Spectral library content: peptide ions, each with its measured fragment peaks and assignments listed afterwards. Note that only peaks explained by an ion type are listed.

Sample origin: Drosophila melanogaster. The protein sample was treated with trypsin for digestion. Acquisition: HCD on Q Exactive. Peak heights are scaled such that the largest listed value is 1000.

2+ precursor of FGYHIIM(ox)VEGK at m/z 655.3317
BEGIN PEAKS
mass=102.0554 | height=272 | annotation=Imm-E
mass=110.0716 | height=689 | annotation=Imm-H
mass=120.0810 | height=891 | annotation=Imm-F
mass=129.1024 | height=648 | annotation=y1-H2O
mass=130.0864 | height=258 | annotation=y1-NH3
mass=136.0757 | height=1000 | annotation=Imm-Y
mass=147.1129 | height=385 | annotation=y1
mass=186.1236 | height=123 | annotation=y2-H2O
mass=187.0714 | height=110 | annotation=internal-EG
mass=187.1076 | height=78 | annotation=y2-NH3
mass=204.1344 | height=521 | annotation=y2
mass=251.1499 | height=109 | annotation=internal-HI
mass=301.1280 | height=97 | annotation=internal-YH
mass=315.1662 | height=165 | annotation=y3-H2O
mass=333.1773 | height=121 | annotation=y3
mass=432.2464 | height=87 | annotation=y4
mass=439.7621 | height=143 | annotation=y8-CH4SO²⁺
mass=471.7565 | height=158 | annotation=y8²⁺
mass=477.2245 | height=231 | annotation=a4
mass=505.2193 | height=223 | annotation=b4
mass=515.2864 | height=83 | annotation=y5-CH4SO
mass=590.3099 | height=131 | annotation=a5
mass=618.3018 | height=211 | annotation=b5
mass=623.3348 | height=105 | annotation=parent-CH4SO²⁺
mass=628.3643 | height=166 | annotation=y6-CH4SO
mass=692.3682 | height=160 | annotation=y6
mass=731.3891 | height=111 | annotation=b6
mass=741.4536 | height=159 | annotation=y7-CH4SO
mass=805.4514 | height=109 | annotation=y7
END PEAKS
Match confidence: confident

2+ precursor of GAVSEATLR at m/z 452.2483
BEGIN PEAKS
mass=101.0713 | height=152 | annotation=a2
mass=102.0554 | height=32 | annotation=Imm-E
mass=112.0872 | height=18 | annotation=Imm-R-NH3
mass=129.0658 | height=109 | annotation=b2
mass=155.0816 | height=27 | annotation=internal-AT-H2O
mass=158.0923 | height=35 | annotation=y1-NH3
mass=159.1127 | height=362 | annotation=internal-VS-CO
mass=173.0911 | height=23 | annotation=internal-AT
mass=175.1189 | height=226 | annotation=y1
mass=187.1073 | height=128 | annotation=internal-VS
mass=187.1439 | height=23 | annotation=internal-TL-CO
mass=189.0865 | height=27 | annotation=internal-SE-CO
mass=200.1394 | height=17 | annotation=a3
mass=215.1393 | height=18 | annotation=internal-TL
mass=217.0823 | height=47 | annotation=internal-SE
mass=228.1340 | height=77 | annotation=b3
mass=271.1758 | height=42 | annotation=y2-NH3
mass=288.1186 | height=21 | annotation=internal-SEA
mass=288.2036 | height=37 | annotation=y2
mass=315.1666 | height=21 | annotation=b4
mass=372.2246 | height=18 | annotation=y3-NH3
mass=389.1655 | height=19 | annotation=internal-SEAT
mass=389.2509 | height=73 | annotation=y3
mass=443.2599 | height=21 | annotation=y4-NH3
mass=460.2874 | height=299 | annotation=y4
mass=571.3217 | height=32 | annotation=y5-H2O
mass=589.3302 | height=268 | annotation=y5
mass=658.3513 | height=72 | annotation=y6-H2O
mass=676.3617 | height=1000 | annotation=y6
mass=775.4301 | height=146 | annotation=y7
END PEAKS
Match confidence: confident

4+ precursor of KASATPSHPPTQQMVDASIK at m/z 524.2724
BEGIN PEAKS
mass=101.0713 | height=681 | annotation=Imm-Q
mass=104.0532 | height=582 | annotation=Imm-M
mass=110.0717 | height=379 | annotation=Imm-H
mass=129.1023 | height=1000 | annotation=y1-H2O
mass=130.0865 | height=255 | annotation=y1-NH3
mass=147.1128 | height=577 | annotation=y1
mass=183.1127 | height=427 | annotation=b2-NH3
mass=201.1232 | height=277 | annotation=y4-NH3²⁺
mass=260.1976 | height=224 | annotation=y2
mass=270.1447 | height=389 | annotation=b3-NH3
mass=274.1031 | height=198 | annotation=internal-DAS
mass=347.2292 | height=198 | annotation=y3
mass=358.2102 | height=208 | annotation=b4
mass=418.2675 | height=379 | annotation=y4
mass=424.2216 | height=407 | annotation=internal-PPTQ
mass=441.2451 | height=247 | annotation=b5-H2O
mass=529.2750 | height=331 | annotation=b11-H2O²⁺
mass=533.2941 | height=918 | annotation=y5
mass=538.2811 | height=423 | annotation=b11²⁺
mass=602.3081 | height=469 | annotation=b12²⁺
mass=632.3616 | height=872 | annotation=y6
mass=666.3392 | height=379 | annotation=b13²⁺
mass=762.3923 | height=185 | annotation=b8-H2O
mass=763.4026 | height=511 | annotation=y7
mass=780.3979 | height=496 | annotation=b8
END PEAKS
Match confidence: confident

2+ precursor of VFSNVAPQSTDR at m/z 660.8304
BEGIN PEAKS
mass=101.0714 | height=120 | annotation=Imm-Q
mass=120.0809 | height=636 | annotation=Imm-F
mass=169.0969 | height=119 | annotation=internal-AP
mass=175.1188 | height=447 | annotation=y1
mass=186.1238 | height=57 | annotation=internal-NV-CO
mass=202.0819 | height=248 | annotation=internal-SN
mass=214.1185 | height=65 | annotation=internal-NV
mass=216.0971 | height=69 | annotation=internal-QS
mass=219.1490 | height=509 | annotation=a2
mass=226.1176 | height=101 | annotation=internal-PQ
mass=247.1440 | height=217 | annotation=b2
mass=285.1565 | height=151 | annotation=internal-NVA
mass=301.1506 | height=172 | annotation=internal-SNV
mass=349.1495 | height=79 | annotation=internal-FSN
mass=352.1710 | height=57 | annotation=y6²⁺
mass=372.1860 | height=67 | annotation=internal-SNVA
mass=430.2096 | height=58 | annotation=b4-H2O
mass=448.2208 | height=93 | annotation=b4
mass=478.2263 | height=60 | annotation=y4
mass=547.2862 | height=56 | annotation=b5
mass=686.3082 | height=72 | annotation=y6-NH3
mass=703.3361 | height=1000 | annotation=y6
mass=774.3732 | height=790 | annotation=y7
mass=873.4420 | height=179 | annotation=y8
mass=987.4905 | height=126 | annotation=y9
mass=1074.5151 | height=409 | annotation=y10
END PEAKS
Match confidence: confident

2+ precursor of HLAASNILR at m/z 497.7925
BEGIN PEAKS
mass=110.0715 | height=1000 | annotation=Imm-H
mass=115.0869 | height=29 | annotation=internal-AA-CO
mass=143.0817 | height=52 | annotation=internal-AA
mass=158.0924 | height=34 | annotation=y1-NH3
mass=175.1189 | height=186 | annotation=y1
mass=223.1553 | height=569 | annotation=a2
mass=251.1501 | height=476 | annotation=b2
mass=271.1766 | height=25 | annotation=y2-NH3
mass=304.1771 | height=88 | annotation=b3-H2O
mass=322.1887 | height=44 | annotation=b3
mass=344.1577 | height=27 | annotation=internal-AASN
mass=393.2222 | height=30 | annotation=b4
mass=602.3553 | height=32 | annotation=y5
mass=673.3981 | height=127 | annotation=y6
mass=744.4354 | height=786 | annotation=y7
mass=857.5193 | height=353 | annotation=y8
END PEAKS
Match confidence: confident

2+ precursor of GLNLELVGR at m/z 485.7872
BEGIN PEAKS
mass=102.0554 | height=23 | annotation=Imm-E
mass=112.0871 | height=39 | annotation=Imm-R-NH3
mass=143.1178 | height=1000 | annotation=a2
mass=158.0921 | height=61 | annotation=y1-NH3
mass=171.1125 | height=354 | annotation=b2
mass=175.1189 | height=151 | annotation=y1
mass=185.1644 | height=24 | annotation=internal-LV-CO
mass=200.1391 | height=297 | annotation=internal-LN-CO
mass=213.1598 | height=24 | annotation=internal-LV
mass=215.1137 | height=90 | annotation=y2-NH3
mass=215.1389 | height=47 | annotation=internal-LE-CO
mass=228.1341 | height=180 | annotation=internal-LN
mass=232.1404 | height=253 | annotation=y2
mass=243.1338 | height=102 | annotation=internal-LE
mass=257.1608 | height=21 | annotation=a3
mass=285.1553 | height=330 | annotation=b3
mass=314.1810 | height=64 | annotation=y3-NH3
mass=331.2081 | height=269 | annotation=y3
mass=356.2169 | height=32 | annotation=internal-LEL
mass=357.1766 | height=78 | annotation=internal-NLE
mass=370.2448 | height=24 | annotation=a4
mass=398.2391 | height=25 | annotation=b4
mass=427.2674 | height=28 | annotation=y4-NH3
mass=444.2923 | height=620 | annotation=y4
mass=470.2591 | height=38 | annotation=internal-LNLE
mass=476.7823 | height=25 | annotation=parent-H2O²⁺
mass=510.2554 | height=22 | annotation=b5-NH3
mass=555.3250 | height=115 | annotation=y5-H2O
mass=573.3349 | height=835 | annotation=y5
mass=686.4184 | height=398 | annotation=y6
mass=783.4348 | height=213 | annotation=y7-NH3
mass=800.4613 | height=500 | annotation=y7
END PEAKS
Match confidence: confident